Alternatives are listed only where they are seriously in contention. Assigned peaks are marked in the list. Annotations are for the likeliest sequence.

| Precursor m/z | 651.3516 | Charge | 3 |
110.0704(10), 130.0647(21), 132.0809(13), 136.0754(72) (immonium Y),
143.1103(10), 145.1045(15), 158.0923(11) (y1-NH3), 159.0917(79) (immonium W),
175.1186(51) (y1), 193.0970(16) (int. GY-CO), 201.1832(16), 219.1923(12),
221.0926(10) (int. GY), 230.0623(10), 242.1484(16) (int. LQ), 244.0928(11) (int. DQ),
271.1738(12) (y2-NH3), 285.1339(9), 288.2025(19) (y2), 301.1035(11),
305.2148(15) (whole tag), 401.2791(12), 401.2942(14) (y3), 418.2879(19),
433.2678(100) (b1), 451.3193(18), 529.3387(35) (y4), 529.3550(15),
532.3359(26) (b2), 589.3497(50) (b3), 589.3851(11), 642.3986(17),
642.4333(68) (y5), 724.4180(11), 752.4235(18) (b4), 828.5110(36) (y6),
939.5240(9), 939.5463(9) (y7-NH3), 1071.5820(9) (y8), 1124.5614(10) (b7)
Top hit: (itraq8)-QVGYEDQWLQLLR
Assignment confidence: firm, 99%
Next best: none found
Precursor error: -7.2 ppm
Taxon: Felis catus
Neutral mass: 1951.033 Da
Residues whose order the peaks leave open: D6-Q7

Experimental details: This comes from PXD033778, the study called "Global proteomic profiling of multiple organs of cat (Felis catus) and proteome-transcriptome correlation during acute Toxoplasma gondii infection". This sample is of Felis catus origin. Proteins were proteolysed with trypsin. Which instrument? TripleTOF 5600.